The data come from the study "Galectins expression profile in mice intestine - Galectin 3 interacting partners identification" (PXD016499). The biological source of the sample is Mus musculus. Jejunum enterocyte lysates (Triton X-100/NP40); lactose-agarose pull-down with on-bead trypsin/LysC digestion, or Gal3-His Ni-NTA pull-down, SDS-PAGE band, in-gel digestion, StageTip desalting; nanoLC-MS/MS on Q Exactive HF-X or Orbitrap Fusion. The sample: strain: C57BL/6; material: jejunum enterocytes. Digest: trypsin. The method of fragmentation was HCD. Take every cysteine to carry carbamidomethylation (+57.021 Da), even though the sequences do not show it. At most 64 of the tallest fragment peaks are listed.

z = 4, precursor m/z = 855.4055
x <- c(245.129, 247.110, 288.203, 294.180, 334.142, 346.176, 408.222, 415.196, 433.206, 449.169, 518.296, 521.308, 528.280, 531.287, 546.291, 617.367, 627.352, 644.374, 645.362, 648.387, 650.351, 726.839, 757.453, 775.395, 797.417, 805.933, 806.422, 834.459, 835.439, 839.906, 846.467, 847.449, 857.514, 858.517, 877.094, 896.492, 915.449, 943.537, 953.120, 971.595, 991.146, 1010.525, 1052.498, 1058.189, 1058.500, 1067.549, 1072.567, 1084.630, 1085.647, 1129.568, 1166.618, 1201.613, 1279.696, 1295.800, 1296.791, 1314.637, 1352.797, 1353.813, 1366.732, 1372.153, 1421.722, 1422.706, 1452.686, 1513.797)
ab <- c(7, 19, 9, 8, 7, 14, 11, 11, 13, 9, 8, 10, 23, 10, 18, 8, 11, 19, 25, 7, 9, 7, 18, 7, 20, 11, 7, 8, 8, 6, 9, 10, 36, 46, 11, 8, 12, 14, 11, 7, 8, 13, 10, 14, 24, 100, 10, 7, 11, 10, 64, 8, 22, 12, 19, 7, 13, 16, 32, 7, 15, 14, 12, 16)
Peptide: M(+15.99)VSDINN(+0.98)GWQHLEQAEKGYEEWLLNEIR
Match confidence: strong
PTMs: oxidation on M1 and deamidation on N7
Elemental formula: C150H224N40O50S
Calculated mass: 3417.5936 Da
Protein's organism: Mus musculus
Neutral mass: 3417.593 Da
Residues the ladder does not order: M1-V2, G8-E16, G18-Y19, N25-E26, I27-R28
Marked peaks:
m/z 247.11: b2
m/z 288.20: y2
m/z 334.14: b3
m/z 449.17: b4
m/z 528.28: y8-NH3 2+
m/z 531.29: y4
m/z 627.35: y5-NH3
m/z 644.37: y5
m/z 757.45: y6
m/z 775.40: y12 2+
m/z 943.54: y7
m/z 953.12: y23 3+
m/z 1072.57: y8
m/z 1201.61: y9
m/z 1314.64: y21 2+
m/z 1372.15: y22 2+
m/z 1421.72: y11